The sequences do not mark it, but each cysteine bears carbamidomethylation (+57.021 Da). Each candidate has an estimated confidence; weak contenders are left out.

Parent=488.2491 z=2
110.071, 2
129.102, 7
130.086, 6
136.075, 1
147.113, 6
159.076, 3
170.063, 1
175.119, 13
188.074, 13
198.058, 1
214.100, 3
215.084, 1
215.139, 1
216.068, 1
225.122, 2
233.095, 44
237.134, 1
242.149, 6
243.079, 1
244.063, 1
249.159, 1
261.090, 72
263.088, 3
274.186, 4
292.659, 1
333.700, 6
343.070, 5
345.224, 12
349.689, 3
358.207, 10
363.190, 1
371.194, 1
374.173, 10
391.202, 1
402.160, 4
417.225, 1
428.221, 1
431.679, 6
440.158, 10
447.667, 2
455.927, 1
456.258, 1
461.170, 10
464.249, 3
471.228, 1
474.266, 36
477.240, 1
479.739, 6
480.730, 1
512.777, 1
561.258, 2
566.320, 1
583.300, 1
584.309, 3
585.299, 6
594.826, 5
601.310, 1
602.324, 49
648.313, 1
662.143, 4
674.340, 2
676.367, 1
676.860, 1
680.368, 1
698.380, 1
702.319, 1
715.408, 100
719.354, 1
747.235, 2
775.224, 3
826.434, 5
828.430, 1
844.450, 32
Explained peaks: y(1) (175.12); y(2) (274.19); y(3) (345.22); y(4) (474.27); y(5) (602.32); y(6) (715.41); y(6)^2+ (358.21); y(7) (844.45); b(2) (261.09); b(3) (374.17); y(4)-18 (456.26); y(5)-18 (584.31); y(5)-17 (585.30); y(5)-18^2+ (292.66); y(6)-17 (698.38); y(7)-18 (826.43); b(2)-18 (243.08); a(2) (233.10); p-17^2+ (479.74); internal LQ (242.15); internal ELQ (371.19)
Leading candidate: MELQEAVR, 0.99
Modified residues: none
Chemical formula: C40H70N12O14S
Precursor error: -1.9 ppm
Measured neutral mass: 974.484 Da
Order not fixed by the main ion series: none

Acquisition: The sample was obtained from Homo sapiens. The method of fragmentation was HCD.